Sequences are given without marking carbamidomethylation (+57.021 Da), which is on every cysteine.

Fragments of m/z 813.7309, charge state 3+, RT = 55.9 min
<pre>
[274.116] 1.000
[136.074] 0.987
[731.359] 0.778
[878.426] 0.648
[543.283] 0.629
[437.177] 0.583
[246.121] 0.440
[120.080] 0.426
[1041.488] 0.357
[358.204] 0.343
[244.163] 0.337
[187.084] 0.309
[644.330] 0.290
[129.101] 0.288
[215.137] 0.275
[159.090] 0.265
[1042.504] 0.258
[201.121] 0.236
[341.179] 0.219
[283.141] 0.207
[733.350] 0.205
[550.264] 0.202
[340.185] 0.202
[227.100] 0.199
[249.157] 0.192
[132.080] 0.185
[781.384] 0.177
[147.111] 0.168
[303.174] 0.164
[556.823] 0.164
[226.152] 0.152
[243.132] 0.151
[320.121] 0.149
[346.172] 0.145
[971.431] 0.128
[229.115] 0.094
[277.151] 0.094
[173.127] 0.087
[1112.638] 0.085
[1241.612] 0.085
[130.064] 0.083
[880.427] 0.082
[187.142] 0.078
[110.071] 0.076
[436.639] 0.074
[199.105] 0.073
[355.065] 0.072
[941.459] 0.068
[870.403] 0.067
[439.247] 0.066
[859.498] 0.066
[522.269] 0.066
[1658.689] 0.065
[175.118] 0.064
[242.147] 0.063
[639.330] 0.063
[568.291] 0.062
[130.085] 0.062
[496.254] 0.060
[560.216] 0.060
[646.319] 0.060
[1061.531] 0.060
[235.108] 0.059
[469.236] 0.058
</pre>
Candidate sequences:
1) SWYILGN[Deamidated]SYLSLYFSTGQNPK, probability 0.75
2) SWYILGNSYLSLYFSTGQNPK picked at isotope +1, probability 0.25
Either deamidation, or the instrument picked a heavier isotope.
Source protein: Tetratricopeptide repeat protein 5 (TTC5, Q8N0Z6)
Location: 181-201
Assigned peaks, taking the likeliest candidate: 120.080 = F immonium, 129.101 = y1-H2O, 130.085 = y1-NH3, 136.074 = Y immonium, 147.111 = y1, 159.090 = W immonium, 173.127 = internal LS-CO, 201.121 = internal LS, 226.152 = y2-H2O, 235.108 = internal FS, 244.163 = y2, 246.121 = a2, 249.157 = internal YI-CO, 274.116 = b2, 277.151 = internal YI, 341.179 = y3-NH3, 358.204 = y3, 437.177 = b3, 469.236 = y4-NH3, 522.269 = a4, 543.283 = y5, 550.264 = b4, 644.330 = y6, 731.359 = y7, 878.426 = y8, 1041.488 = y9, 1241.612 = y11

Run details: Derived from Homo sapiens. Proteins were subjected to digestion with trypsin. The spectra were recorded with HCD fragmentation.